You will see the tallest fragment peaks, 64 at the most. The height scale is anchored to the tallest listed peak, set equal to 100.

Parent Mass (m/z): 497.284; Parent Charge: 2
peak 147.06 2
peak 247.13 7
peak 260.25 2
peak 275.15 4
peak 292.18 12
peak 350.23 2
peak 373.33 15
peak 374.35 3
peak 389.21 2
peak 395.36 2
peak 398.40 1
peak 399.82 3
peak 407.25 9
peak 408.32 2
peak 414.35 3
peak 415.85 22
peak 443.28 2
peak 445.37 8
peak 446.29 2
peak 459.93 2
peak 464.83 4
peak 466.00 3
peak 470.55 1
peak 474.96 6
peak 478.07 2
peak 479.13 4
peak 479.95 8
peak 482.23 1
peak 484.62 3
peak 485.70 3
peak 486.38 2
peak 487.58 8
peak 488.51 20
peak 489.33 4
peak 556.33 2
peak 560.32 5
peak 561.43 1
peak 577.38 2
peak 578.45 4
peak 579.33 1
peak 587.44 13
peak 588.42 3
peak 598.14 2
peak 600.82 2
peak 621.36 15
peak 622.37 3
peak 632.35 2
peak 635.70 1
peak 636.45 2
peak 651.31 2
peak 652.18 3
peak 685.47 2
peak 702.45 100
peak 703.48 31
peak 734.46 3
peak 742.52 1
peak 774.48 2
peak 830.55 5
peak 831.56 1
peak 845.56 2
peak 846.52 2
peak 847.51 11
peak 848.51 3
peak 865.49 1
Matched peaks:
- y1 +K, 147.06
- y2 +L, 260.25
- y3 +L, 373.33
- y5 +VD, 587.44
- y6 +D, 702.45
- y7 2+ +K, 415.85
- b2 +YK, 292.18
- b3 +D, 407.25
- b5 +VD, 621.36
- b6 +L, 734.46
- b7 +L, 847.51
- b2-NH3, 275.15
- prec-H2O 2+, 488.51
- y3 M+1, 374.35
- b3 M+1, 408.32
- y5 M+1, 588.42
- b5 M+1, 622.37
- y6 M+1, 703.48
- b7 M+1, 848.51
Suggested sequence: YKDVDLLK
Certainty: firm, 99%
Molecular formula: C46H76N10O14 | Backbone bonds with an ion: 6 of 7 | Source protein: Small ribosomal subunit protein bS18 (rpsR, P21475) | Protein positions: 28-35 | Taxon: Bacillus subtilis | Observed mass: 992.553 Da | Peptide ends: one end was not made by the enzyme

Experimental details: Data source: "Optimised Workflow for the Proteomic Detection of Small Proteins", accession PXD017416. The biological source of the sample is Bacillus subtilis subsp. subtilis str. 168. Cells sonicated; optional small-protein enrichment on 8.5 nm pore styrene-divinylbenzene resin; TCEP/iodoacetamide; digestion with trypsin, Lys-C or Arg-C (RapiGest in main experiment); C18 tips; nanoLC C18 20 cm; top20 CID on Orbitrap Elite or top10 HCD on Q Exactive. Experimental condition: strain: 168 trp+; material: cells (intracellular proteins); extract: Arg-C digest; method: LTQ Orbitrap Elite, CID. The protease here was trypsin. Fragment ions were generated by CID. Fragment m/z values are accurate only to about 0.5.